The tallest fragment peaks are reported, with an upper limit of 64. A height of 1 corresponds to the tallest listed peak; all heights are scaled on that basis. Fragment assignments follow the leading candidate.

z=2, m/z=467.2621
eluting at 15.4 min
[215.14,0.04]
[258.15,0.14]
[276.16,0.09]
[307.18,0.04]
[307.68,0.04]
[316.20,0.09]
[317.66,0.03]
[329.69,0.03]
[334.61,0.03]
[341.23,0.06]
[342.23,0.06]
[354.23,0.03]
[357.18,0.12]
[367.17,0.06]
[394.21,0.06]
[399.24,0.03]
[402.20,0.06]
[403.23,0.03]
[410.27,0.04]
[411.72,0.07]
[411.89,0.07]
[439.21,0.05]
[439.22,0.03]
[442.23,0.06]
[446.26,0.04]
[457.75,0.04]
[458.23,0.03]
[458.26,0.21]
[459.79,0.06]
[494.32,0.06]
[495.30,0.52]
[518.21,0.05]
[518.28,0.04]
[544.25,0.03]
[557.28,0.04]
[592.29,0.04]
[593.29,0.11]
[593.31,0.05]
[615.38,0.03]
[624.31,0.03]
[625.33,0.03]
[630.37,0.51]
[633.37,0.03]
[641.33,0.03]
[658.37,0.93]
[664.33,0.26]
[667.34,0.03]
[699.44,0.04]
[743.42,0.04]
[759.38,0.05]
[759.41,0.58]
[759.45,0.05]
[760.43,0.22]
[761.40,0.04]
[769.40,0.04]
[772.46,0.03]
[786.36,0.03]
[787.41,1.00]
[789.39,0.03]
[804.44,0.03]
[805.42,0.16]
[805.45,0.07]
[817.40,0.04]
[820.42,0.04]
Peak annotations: y2 +EK = 276.16, y3 +Y = 439.22, y5 +PG = 593.29, y6 +A = 664.33, y7 +R = 820.42, b3 +LRA = 341.23, b5 +PG = 495.30, b6 +Y = 658.37, b6 2+ = 329.69, b7 +E = 787.41, b7 2+ = 394.21, y2-H2O = 258.15, y7-NH3 2+ = 402.20, b6-NH3 = 641.33, b7-H2O = 769.40, a6 = 630.37, a7 = 759.41, precursor-H2O 2+ = 458.26
Suggested sequence: LRAPGYEK - 0.99
Mods: none
Calculated monoisotopic mass: 932.5080 Da
Mass error: +1.8 ppm
Protein match: Complement factor B (CFB, P81187)
Position in protein: 661-668
Species: Bos taurus
Specificity: one end was not made by the enzyme

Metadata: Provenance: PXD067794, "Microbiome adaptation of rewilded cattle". This sample is of Bos taurus origin. The study examines the gut microbiome of a herd of rewilded cattle foraging on forest plants, grasses and seaweeds, using metagenomics, metaproteomics and plant DNA sequencing. Faecal samples from one collection period were analysed by metaproteomics to see which forages are digested and how microbial functions look. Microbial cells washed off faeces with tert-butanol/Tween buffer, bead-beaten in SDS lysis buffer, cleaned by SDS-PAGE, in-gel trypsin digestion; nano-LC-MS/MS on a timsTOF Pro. Experimental condition: material: feces; setting: rewilded free-ranging herd, forest and coastal foraging; extract: microbial cell protein, in-gel tryptic digest. The enzyme used for digestion was trypsin. Measurements were performed with timsTOF Pro as the instrument.